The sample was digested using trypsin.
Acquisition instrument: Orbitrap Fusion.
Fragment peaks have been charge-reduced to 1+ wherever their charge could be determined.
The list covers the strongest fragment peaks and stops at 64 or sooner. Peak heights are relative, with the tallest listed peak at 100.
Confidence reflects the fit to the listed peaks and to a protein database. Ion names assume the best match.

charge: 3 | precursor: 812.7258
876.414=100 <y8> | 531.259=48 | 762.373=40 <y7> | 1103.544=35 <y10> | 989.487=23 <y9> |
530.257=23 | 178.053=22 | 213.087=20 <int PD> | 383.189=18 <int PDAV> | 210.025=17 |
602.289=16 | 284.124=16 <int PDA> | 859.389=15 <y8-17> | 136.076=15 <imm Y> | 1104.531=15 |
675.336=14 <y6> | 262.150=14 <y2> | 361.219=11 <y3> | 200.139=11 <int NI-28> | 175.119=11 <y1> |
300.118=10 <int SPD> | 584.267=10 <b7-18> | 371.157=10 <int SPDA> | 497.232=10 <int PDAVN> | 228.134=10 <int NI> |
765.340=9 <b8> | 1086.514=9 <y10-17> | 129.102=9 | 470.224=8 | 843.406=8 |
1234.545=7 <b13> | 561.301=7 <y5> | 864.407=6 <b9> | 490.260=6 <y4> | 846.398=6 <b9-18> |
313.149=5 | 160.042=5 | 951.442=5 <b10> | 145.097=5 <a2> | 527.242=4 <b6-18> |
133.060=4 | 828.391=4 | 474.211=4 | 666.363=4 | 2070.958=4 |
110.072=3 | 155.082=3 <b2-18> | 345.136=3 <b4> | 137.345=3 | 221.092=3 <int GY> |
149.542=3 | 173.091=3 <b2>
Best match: ATN[Deamidated]GSLGYVSPDAVNINSNAEVSR (95%)
Modified residues: deamidation on N3; Monoisotopic mass: 2435.1565 Da; Precursor error: -0.4 ppm; Intensity explained: 70%; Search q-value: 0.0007; Neutral mass: 2435.156 Da